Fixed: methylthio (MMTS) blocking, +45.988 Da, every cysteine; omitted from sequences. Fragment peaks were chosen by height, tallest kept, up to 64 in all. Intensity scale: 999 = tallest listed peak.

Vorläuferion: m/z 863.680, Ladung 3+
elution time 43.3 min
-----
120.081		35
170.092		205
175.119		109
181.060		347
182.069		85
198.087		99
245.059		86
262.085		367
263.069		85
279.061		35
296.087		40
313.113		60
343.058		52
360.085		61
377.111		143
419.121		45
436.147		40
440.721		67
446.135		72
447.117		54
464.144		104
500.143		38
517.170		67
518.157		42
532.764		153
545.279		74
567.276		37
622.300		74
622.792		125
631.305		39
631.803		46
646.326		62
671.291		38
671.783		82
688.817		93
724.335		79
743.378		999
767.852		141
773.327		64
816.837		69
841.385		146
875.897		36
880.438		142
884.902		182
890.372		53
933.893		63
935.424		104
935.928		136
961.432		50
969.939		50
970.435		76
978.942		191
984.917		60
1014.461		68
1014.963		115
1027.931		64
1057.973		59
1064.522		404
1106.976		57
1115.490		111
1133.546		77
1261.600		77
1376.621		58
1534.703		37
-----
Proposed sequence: NM[Oxidation]DSASTSFSADQS[Phospho]PSHPTGNQAR [high, 99%]
Modified residues: oxidation on M2 and phosphorylation on S14; Calculated monoisotopic mass: 2588.0235 Da; Share of listed intensity explained: 80%; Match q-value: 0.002; Order taken from the database: N1-M2, S6-T7, A11-S14, P15-S16, G20-A23
Labelled peaks:
120.08: Imm-F
175.12: y1+
198.09: b2-CH4SO+
245.06: b2-NH3+
262.09: b2+
263.07: internal-M[Oxidation]D
313.11: b3-CH4SO+
360.09: b3-NH3+
377.11: b3+
436.15: a4+
440.72: y8++
446.14: b4-H2O+
447.12: b4-NH3+
464.14: b4+
517.17: b5-H2O+
518.16: b5-NH3+
532.76: y10++
545.28: y5+
567.28: y11-H3PO4++
631.31: y12-H3PO4++
631.80: y12-H3PO4++ iso1
646.33: y6+
671.29: y12-H2O++
671.78: y12-NH3++
688.82: y13-H3PO4++
724.34: y14-H3PO4++
743.38: y7+
767.85: y15-H3PO4++
773.33: y14++
816.84: y15++
841.39: y16-H3PO4++
880.44: y8+
884.90: y17-H3PO4++
890.37: y16++
933.89: y17++
935.42: y18-H3PO4++
935.93: y18-H3PO4++ iso1
978.94: y19-H3PO4++
1014.46: y20-H3PO4++
1014.96: y20-H3PO4++ iso1
1027.93: y19++
1057.97: y21-H3PO4++
1064.52: y10+
1115.49: y22-H3PO4++
1133.55: y11-H3PO4+
1261.60: y12-H3PO4+
1376.62: y13-H3PO4+
1534.70: y15-H3PO4+

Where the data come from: Organism: Marchantia polymorpha. Peptides were generated by digestion with trypsin. The instrument was Orbitrap Exploris 480, and the fragmentation method was HCD.